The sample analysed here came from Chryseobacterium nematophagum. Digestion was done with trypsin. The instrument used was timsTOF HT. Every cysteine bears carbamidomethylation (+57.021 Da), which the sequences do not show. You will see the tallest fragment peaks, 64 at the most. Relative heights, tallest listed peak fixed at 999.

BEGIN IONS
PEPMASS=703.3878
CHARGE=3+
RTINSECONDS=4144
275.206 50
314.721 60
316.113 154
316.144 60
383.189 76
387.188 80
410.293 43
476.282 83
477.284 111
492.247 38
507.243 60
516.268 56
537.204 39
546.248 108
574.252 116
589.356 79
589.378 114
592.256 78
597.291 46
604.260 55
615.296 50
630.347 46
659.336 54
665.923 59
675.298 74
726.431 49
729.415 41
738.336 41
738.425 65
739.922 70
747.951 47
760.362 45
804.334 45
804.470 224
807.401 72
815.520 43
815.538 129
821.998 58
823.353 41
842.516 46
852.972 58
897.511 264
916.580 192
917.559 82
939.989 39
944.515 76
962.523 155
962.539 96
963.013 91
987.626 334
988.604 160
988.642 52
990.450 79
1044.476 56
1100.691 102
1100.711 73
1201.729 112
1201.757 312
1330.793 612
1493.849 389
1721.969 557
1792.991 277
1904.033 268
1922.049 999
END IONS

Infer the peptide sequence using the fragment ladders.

Precursor (3+) at m/z 703.3878: neutral mass 2107.142 Da.

y ladder, read from the C-terminal end, beginning with water plus a proton (19.018):
y2 275.206: +256.188 = a mass that would fit K + K
y4 476.282: +201.076 = a gap, perhaps N + S
y5 589.356: +113.074 = L/I
y7 815.538: +226.182 = a mass that would fit L/I + L/I
y8 916.580: +101.042 = T
y9 987.626: +71.046 = A
y10 1100.711: +113.085 = L/I
y11 1201.757: +101.046 = T
y12 1330.793: +129.036 = E
y13 1493.849: +163.056 = Y
y15 1721.969: +228.120 = a gap, perhaps D + L/I, or E + V
y16 1792.991: +71.022 = A
y17 1922.049: +129.058 = E
Step from the last y ion to MH+: 186.10 = a gap, perhaps S + V

Stepping through the b ions from the N-terminus, beginning from a proton (1.007):
b 387.188: +386.181 = a gap, not read here
b 615.296: +228.108 = a gap, perhaps D + L/I, or E + V, or M + P

Sequence with mass gaps: {186.10}EA{228.108}YETLAT{226.182}L{201.076}{256.188}. Read L as L or I.

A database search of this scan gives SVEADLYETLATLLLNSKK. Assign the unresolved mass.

186.10 Da is SV, whose residues add up to 186.100.
228.108 Da is DL, whose residues add up to 228.111.
226.182 Da is LL, whose residues add up to 226.168.
201.076 Da is NS, whose residues add up to 201.075.
256.188 Da is KK, whose residues add up to 256.190.
Whole peptide: calculated 2107.141 Da, measured 2107.142.

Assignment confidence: 0.99
Peak annotations:
275.21	y_2
316.11	internal EAD
387.19	b_4
476.28	y_4
507.24	internal LYET
589.36	y_5
597.29	b_6-H2O
615.30	b_6
738.43	y_13-H2O++
760.36	b_7-H2O
815.54	y_7
852.97	y_15-NH3++
916.58	y_8
987.63	y_9
990.45	b_9-H2O
1100.71	y_10
1201.76	y_11
1330.79	y_12
1493.85	y_13
1721.97	y_15
1792.99	y_16
1904.03	y_17-H2O
1922.05	y_17